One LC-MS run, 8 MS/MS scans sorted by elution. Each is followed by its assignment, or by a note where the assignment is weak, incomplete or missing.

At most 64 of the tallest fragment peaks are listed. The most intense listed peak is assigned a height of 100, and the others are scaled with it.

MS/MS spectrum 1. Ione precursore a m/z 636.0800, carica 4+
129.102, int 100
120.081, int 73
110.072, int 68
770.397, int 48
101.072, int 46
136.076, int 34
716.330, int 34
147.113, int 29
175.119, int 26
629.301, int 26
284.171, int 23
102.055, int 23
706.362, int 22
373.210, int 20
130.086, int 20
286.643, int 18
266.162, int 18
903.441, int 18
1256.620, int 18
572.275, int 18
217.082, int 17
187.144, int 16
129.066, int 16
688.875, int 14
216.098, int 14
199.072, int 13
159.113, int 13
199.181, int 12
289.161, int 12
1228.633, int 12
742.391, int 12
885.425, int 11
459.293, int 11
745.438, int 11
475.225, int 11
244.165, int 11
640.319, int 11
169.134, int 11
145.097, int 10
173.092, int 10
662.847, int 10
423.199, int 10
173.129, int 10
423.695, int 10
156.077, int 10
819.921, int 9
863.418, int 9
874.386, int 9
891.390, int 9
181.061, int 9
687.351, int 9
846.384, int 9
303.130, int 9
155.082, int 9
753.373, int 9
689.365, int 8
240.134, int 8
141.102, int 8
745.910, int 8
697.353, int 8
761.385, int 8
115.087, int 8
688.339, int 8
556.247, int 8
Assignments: y1+ at 147.113; y2+ at 284.171; y5+ at 640.319; y11++ at 662.847; y12++ at 706.362; y14++ at 770.397; y15++ at 819.921; b2++ at 129.102; b8+ at 903.441; b21+++ at 753.373; y1-NH3+ at 130.086; y2-H2O+ at 266.162; y12-H2O++ at 697.353; y14-H2O++ at 761.385; b8-H2O+ at 885.425; b13-H2O+ at 1256.620; b13-NH3++ at 629.301; int. GA at 129.066; int. SE-H2O at 199.072; int. GAS at 216.098; int. SE at 217.082; immonium Q at 101.072; immonium E at 102.055; immonium H at 110.072; immonium F at 120.081
Assignment: KKEDVSESVGASGQRPVFC(cam)PVHK
Confidence in the match: 0.90
Modified residues: carbamidomethylation on C19; Error: +4.1 ppm; Observed mass: 2540.291 Da

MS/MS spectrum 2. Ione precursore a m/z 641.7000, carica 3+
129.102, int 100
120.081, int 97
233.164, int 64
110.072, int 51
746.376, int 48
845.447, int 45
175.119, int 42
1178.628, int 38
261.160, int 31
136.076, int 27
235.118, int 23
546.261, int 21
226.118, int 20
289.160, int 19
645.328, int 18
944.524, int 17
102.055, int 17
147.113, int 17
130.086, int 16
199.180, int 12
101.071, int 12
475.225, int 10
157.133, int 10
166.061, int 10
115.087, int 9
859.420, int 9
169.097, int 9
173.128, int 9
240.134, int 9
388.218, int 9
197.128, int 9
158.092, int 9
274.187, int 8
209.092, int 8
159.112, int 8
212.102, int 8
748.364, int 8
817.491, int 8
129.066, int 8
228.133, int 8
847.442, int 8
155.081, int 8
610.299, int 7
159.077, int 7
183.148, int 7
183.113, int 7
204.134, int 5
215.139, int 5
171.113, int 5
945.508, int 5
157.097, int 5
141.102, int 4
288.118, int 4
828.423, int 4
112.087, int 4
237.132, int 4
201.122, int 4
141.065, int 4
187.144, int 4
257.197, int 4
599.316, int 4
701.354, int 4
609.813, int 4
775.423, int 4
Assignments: y1+ at 175.119; y2+ at 289.160; y4+ at 475.225; y5+ at 546.261; y6+ at 645.328; y7+ at 746.376; y8+ at 845.447; y9+ at 944.524; y11+ at 1178.628; y14++ at 775.423; b2+ at 261.160; y1-NH3+ at 158.092; y8-NH3+ at 828.423; a2+ at 233.164; int. AG-CO at 101.071; int. AG at 129.066; int. VA at 171.113; int. VT-CO at 173.128; int. VT-H2O at 183.113; int. VT at 201.122; int. VAG at 228.133; int. PH at 235.118; int. HV at 237.132; int. KK at 257.197; immonium E at 102.055; immonium H at 110.072; immonium R-NH3 at 112.087; immonium F at 120.081
Assignment: FLLN(deam)KKPHVVTVAGENR
Confidence in the match: 0.99
Modified residues: deamidation on N4; Error: +2.3 ppm; Observed mass: 1922.078 Da

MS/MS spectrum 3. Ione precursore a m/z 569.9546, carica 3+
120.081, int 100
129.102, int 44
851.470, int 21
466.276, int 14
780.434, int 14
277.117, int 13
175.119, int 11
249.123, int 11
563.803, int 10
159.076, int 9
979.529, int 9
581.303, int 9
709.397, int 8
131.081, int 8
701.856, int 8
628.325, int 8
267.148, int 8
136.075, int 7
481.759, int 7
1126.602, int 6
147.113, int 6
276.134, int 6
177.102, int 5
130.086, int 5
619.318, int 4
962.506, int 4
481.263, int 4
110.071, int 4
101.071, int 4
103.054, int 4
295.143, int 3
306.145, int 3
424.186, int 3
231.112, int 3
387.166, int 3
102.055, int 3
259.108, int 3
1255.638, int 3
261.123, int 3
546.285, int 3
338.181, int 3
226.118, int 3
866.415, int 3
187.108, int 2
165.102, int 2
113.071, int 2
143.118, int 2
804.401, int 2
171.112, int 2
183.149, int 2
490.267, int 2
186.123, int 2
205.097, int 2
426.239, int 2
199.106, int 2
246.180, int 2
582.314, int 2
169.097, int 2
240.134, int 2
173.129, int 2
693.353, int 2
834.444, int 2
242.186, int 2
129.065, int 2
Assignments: y1+ at 175.119; y2+ at 338.181; y3+ at 466.276; y4+ at 581.303; y5+ at 709.397; y6+ at 780.434; y7+ at 851.470; y7++ at 426.239; y8+ at 979.529; y8++ at 490.267; y9+ at 1126.602; y9++ at 563.803; y10+ at 1255.638; y10++ at 628.325; y11++ at 701.856; b2+ at 159.076; b3+ at 306.145; y7-NH3+ at 834.444; y8-NH3+ at 962.506; y8-H2O++ at 481.263; y8-NH3++ at 481.759; y10-H2O++ at 619.318; a2+ at 131.081; int. GF-CO at 177.102; int. GF at 205.097; int. FE-CO at 249.123; int. FE-H2O at 259.108; int. FF-CO at 267.148; int. FQ at 276.134; int. FE at 277.117; int. FF at 295.143; int. FFE at 424.186; immonium Q at 101.071; immonium E at 102.055; immonium F at 120.081; immonium Y at 136.075
Assignment: TGFFEFQAAKDKYR
Confidence in the match: 0.99
Modified residues: none; Error: +0.2 ppm; Observed mass: 1706.842 Da

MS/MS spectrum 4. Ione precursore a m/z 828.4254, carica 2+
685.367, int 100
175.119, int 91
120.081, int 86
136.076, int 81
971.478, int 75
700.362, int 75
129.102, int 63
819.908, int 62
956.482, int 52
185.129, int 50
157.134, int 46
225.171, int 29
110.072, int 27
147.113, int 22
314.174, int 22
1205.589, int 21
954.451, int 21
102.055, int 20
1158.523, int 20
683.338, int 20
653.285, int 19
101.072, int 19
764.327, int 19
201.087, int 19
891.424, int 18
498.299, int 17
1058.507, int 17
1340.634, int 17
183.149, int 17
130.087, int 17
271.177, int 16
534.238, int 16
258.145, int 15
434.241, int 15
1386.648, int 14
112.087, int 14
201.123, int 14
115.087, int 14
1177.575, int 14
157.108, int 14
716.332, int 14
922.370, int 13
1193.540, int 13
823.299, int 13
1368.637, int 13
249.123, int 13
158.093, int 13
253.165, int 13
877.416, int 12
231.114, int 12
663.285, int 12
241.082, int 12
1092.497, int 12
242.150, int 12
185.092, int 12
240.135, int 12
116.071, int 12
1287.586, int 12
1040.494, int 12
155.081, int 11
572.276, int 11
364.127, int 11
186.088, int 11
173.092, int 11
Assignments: y1+ at 175.119; y5+ at 685.367; y8+ at 956.482; y11+ at 1287.586; y12+ at 1386.648; b4+ at 498.299; b6+ at 700.362; b9+ at 971.478; b10+ at 1058.507; b11+ at 1205.589; b12+ at 1368.637; y1-H2O+ at 157.108; y1-NH3+ at 158.093; y2-NH3+ at 271.177; y3-NH3+ at 434.241; b2-NH3+ at 253.165; b6-NH3+ at 683.338; b9-NH3+ at 954.451; b10-H2O+ at 1040.494; prec-NH3++ at 819.908; immonium E at 102.055; immonium R-NH3 at 112.087; immonium F at 120.081; immonium Y at 136.076
Assignment: RIVESDVGDSFYIR
Confidence in the match: 0.99
Modified residues: none; Error: +2.9 ppm; Observed mass: 1654.836 Da

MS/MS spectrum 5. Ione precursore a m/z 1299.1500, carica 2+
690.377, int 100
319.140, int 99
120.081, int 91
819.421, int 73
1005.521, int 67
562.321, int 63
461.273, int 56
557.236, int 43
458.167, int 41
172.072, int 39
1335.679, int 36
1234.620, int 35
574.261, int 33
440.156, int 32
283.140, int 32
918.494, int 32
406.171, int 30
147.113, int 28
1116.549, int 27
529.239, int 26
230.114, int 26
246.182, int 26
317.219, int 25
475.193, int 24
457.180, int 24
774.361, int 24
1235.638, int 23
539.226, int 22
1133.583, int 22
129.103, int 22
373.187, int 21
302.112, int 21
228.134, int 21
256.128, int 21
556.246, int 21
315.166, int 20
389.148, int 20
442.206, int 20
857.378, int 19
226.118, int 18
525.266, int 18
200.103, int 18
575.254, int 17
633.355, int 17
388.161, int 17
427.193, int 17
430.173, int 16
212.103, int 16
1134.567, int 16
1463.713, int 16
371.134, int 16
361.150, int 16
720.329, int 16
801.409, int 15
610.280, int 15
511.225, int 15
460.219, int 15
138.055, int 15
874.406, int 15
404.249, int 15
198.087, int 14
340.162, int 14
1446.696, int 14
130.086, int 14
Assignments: y1+ at 147.113; y2+ at 246.182; y3+ at 317.219; y4+ at 404.249; y5+ at 461.273; y6+ at 562.321; y7+ at 633.355; y8+ at 690.377; y9+ at 819.421; y10+ at 918.494; y11+ at 1005.521; y12+ at 1133.583; y13+ at 1234.620; y14+ at 1335.679; b2+ at 172.072; b3+ at 319.140; b4+ at 406.171; b7+ at 720.329; b14+ at 1463.713; y1-H2O+ at 129.103; y1-NH3+ at 130.086; y9-H2O+ at 801.409; b3-NH3+ at 302.112; b4-H2O+ at 388.161; b4-NH3+ at 389.148; b5-H2O+ at 475.193; b6-H2O+ at 574.261; b6-NH3+ at 575.254; b9-H2O+ at 874.406; b14-NH3+ at 1446.696; int. QA at 200.103; int. TQ-H2O at 212.103; int. VQ at 228.134; int. TQ at 230.114; int. SVQ at 315.166; immonium F at 120.081
Assignment: NGFSSVQATQLQTTQSVEGATGSAVK via the M+1 peak
Confidence in the match: 0.90
Modified residues: none; Observed mass: 2596.285 Da (M+1 peak)

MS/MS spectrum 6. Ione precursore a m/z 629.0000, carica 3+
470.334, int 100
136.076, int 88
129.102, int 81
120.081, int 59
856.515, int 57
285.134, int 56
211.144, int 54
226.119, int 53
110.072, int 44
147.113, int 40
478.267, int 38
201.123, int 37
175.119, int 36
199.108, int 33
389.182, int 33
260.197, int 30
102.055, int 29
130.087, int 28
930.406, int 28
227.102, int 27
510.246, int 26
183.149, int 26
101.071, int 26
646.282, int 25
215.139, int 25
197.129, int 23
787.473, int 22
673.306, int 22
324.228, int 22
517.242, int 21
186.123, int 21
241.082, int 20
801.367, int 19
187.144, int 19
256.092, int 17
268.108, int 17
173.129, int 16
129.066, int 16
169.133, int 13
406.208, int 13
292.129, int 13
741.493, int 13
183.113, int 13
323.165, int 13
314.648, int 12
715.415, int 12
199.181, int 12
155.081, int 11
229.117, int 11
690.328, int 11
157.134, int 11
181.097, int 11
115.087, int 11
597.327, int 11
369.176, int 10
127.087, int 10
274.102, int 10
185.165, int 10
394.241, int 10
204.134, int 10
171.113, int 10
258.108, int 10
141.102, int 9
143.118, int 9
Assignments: y1+ at 147.113; y2+ at 260.197; y3++ at 187.144; y4+ at 470.334; y7+ at 741.493; y8+ at 856.515; b2+ at 285.134; b4+ at 510.246; b5+ at 673.306; b6+ at 801.367; b7+ at 930.406; y1-H2O+ at 129.102; y1-NH3+ at 130.087; int. N(deam)GT-H2O at 256.092; int. N(deam)GT at 274.102; int. LPL at 324.228; int. PQY at 389.182; int. PQYQ at 517.242; int. PQYQE at 646.282; immonium Q at 101.071; immonium E at 102.055; immonium H at 110.072; immonium F at 120.081; immonium Y at 136.076
Assignment: FHPQYQEVN(deam)GTLPLIK
Confidence in the match: 0.99
Modified residues: deamidation on N9; Error: +0.0 ppm; Observed mass: 1883.978 Da

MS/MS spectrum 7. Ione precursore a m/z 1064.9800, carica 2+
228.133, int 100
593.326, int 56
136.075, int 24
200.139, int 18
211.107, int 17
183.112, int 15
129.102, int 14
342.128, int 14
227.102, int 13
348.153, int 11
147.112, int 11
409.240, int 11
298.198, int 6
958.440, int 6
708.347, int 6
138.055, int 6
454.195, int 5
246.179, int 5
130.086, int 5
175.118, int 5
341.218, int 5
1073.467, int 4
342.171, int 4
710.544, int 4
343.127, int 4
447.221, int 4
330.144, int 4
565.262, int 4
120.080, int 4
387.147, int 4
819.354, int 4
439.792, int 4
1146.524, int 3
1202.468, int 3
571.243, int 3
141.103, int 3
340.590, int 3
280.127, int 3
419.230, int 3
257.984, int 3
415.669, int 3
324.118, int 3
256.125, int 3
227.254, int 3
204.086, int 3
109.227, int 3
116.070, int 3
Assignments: y1+ at 147.112; y2+ at 246.179; y3+ at 409.240; y5+ at 593.326; y6+ at 708.347; y8+ at 958.440; y9+ at 1073.467; b2+ at 228.133; b3+ at 341.218; y1-H2O+ at 129.102; y1-NH3+ at 130.086; b2-NH3+ at 211.107; a2+ at 200.139; int. PE at 227.102; int. PED-H2O at 324.118; int. PSY-H2O at 330.144; int. PED at 342.128; int. NIN at 342.171; int. PSY at 348.153; int. SDPS at 387.147; int. PSYV at 447.221; immonium Y at 136.075
Assignment: LNINPEDGMADYSDPSYVK via the M+1 peak
Confidence in the match: 0.80
Other contenders: LNIN(deam)PEDGMADYSDPSYVK (0.05)
Observed mass: 2127.945 Da (M+1 peak)

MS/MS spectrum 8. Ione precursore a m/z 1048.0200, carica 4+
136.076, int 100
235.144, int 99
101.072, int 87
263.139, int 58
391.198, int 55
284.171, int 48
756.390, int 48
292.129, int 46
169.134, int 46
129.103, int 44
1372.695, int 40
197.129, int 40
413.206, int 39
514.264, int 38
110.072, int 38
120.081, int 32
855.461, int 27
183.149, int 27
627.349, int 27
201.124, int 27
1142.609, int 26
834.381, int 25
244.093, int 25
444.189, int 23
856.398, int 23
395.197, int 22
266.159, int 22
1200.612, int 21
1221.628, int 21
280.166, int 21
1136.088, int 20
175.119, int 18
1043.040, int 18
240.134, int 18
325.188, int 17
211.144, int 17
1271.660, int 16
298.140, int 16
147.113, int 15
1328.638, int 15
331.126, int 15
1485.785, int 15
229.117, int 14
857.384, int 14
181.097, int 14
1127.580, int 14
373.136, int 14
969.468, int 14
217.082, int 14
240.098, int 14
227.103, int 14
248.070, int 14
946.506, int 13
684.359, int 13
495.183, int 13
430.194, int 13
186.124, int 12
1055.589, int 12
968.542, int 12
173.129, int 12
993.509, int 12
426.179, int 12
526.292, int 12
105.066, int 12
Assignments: y1+ at 147.113; y2+ at 284.171; y4+ at 514.264; y5+ at 627.349; y6+ at 756.390; y7+ at 855.461; y8+ at 968.542; y9+ at 1055.589; y10+ at 1142.609; y11+ at 1271.660; y12+ at 1372.695; y13+ at 1485.785; y17++ at 993.509; y18++ at 1043.040; y20++ at 1136.088; y21++ at 1200.612; b2+ at 263.139; b3+ at 391.198; b7+ at 834.381; y1-H2O+ at 129.103; y2-H2O+ at 266.159; y3-H2O+ at 395.197; y20-NH3++ at 1127.580; a2+ at 235.144; int. PV-CO at 169.134; int. LS-CO at 173.129; int. PL-CO at 183.149; int. PV at 197.129; int. LS at 201.124; int. PL at 211.144; int. SE at 217.082; int. DL at 229.117; int. EN at 244.093; int. SC(cam) at 248.070; int. YQ at 292.129; int. QPV at 325.188; int. SEN at 331.126; int. NEE at 373.136; int. PLSD at 413.206; int. SENV at 430.194; int. PVSC(cam) at 444.189; immonium Q at 101.072; immonium H at 110.072; immonium Y at 136.076
Assignment: VYQPVSC(cam)PLSDLSENVESVVNEEKITESSLVEITEHK via the M+1 peak
Confidence in the match: 0.85
Modified residues: carbamidomethylation on C7; Observed mass: 4188.051 Da (M+1 peak)

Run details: The sample material stems from Homo sapiens. Sample conditions: strain: primary human umbilical vein endothelial cells (HUVEC); material: cells; extract: nuclear protein fraction; treatment: untreated control; method: Q Exactive, data-dependent label-free. Protein cleavage by trypsin. Fragmentation used: HCD.